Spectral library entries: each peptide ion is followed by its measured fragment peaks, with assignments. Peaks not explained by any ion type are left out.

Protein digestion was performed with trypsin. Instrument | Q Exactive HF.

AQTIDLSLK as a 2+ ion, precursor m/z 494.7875
173.128;5 [LS-CO internal]
183.076;67 [b2-NH3]
187.143;19 [TI-CO internal]
200.102;59 [b2]
201.123;16 [LS internal]
215.139;9 [TI internal]
229.118;10 [ID internal]
260.196;24 [y2]
283.141;6 [b3-H2O]
298.140;17 [DLS-H2O internal]
301.149;7 [b3]
312.155;6 [TID-H2O internal]
316.151;19 [DLS internal]
330.164;30 [TID internal]
347.227;49 [y3]
443.249;6 [TIDL internal]
450.266;8 [y8-H2O^2+]
460.311;45 [y4]
575.338;61 [y5]
688.422;35 [y6]
789.469;100 [y7]
900.494;15 [y8-NH3]
ID confidence: 99%

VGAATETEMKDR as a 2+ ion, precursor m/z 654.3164
157.097;44 [b2]
175.118;23 [y1]
228.133;42 [b3]
505.231;40 [y8^2+]
779.372;49 [y6]
908.411;100 [y7]
1009.452;78 [y8]
1080.498;37 [y9]
ID confidence: 99%